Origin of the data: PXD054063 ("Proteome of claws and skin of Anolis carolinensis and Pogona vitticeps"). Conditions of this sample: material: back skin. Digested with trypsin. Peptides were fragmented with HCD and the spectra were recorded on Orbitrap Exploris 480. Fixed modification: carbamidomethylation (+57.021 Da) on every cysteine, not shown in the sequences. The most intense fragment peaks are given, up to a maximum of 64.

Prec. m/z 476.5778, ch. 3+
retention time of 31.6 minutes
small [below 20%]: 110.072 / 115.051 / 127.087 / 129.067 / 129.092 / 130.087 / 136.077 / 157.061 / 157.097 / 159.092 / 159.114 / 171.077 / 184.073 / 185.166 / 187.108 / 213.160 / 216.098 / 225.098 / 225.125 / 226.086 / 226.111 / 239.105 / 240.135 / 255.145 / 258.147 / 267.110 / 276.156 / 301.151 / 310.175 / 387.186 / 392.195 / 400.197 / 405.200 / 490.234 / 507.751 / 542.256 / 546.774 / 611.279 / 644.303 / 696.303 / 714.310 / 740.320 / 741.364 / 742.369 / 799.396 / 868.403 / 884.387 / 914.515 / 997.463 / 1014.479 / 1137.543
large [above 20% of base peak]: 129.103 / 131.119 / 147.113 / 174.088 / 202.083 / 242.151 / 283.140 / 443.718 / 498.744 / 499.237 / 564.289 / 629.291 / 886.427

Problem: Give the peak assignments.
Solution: y1+ +K (147.113), y2+ +E (276.156), y3+ +E (405.200), y4+ +H (542.256), y5+ +S (629.291), y6+ +L (742.369), y7+ +G (799.396), y7++ (400.197), y8+ +S (886.427), y8++ (443.718), y9+ +Q (1014.479), y9++ (507.751), y10++ +L (564.289), b2+ +NS (202.083), b3+ +V (301.151), y1-H2O+ (129.103), y1-NH3+ (130.087), y2-H2O+ (258.147), y3-H2O+ (387.186), y5-H2O+ (611.279), y9-NH3+ (997.463), y9-H2O++ (498.744), y9-NH3++ (499.237), b2-H2O+ (184.073), b3-H2O+ (283.140), a2+ (174.088), SV-CO internal (159.114), VL-CO internal (185.166), SV internal (187.108), VL internal (213.160), QS internal (216.098), SH internal (225.098), LQ internal (242.151), HE internal (267.110), imm H (110.072)

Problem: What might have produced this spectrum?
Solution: NSVLQSGLSHEEK
Confidence in the match: near certain